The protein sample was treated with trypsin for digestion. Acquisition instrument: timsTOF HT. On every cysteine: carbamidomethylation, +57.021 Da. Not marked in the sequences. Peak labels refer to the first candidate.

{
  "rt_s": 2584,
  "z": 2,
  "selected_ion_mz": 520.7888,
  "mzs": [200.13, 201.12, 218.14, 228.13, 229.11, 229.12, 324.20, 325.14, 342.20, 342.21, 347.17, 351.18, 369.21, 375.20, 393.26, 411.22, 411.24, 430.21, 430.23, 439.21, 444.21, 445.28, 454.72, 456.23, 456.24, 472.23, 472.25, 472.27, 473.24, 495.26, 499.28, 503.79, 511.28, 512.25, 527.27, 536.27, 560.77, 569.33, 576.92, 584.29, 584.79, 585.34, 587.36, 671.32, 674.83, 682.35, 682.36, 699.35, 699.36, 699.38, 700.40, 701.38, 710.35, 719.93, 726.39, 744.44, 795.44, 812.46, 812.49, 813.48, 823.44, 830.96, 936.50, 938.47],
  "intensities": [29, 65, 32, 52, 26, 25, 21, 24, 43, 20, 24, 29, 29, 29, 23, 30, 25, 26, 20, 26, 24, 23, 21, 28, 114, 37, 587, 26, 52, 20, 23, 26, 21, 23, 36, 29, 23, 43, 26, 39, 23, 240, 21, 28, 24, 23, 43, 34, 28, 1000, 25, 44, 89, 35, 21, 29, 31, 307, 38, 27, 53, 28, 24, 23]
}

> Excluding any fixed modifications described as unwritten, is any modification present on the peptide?
None.

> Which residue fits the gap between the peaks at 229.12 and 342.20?
The distance between the peaks is 113.08, which fits the residue mass of leucine or isoleucine (L/I), 113.08.

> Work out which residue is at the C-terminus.
Arginine, symbol R.

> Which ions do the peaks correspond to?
{"y6": 699.38, "y4": 472.25, "y7": 812.46, "y5": 585.34, "b4": 456.24, "a2": 201.12, "internal-IN": 228.13, "b5": 569.33, "b3": 342.20, "y6-NH3": 682.36, "y7-NH3": 795.44, "y3": 375.20, "b4-NH3": 439.21, "b2": 229.12, "b3-H2O": 324.20}

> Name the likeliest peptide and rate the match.
DLINIPEAR (near certain)

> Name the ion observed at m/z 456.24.
The peak at m/z 456.24 belongs to b4, i.e. the first 4 residues (DLIN), charge 1+.

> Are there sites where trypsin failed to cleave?
It has none.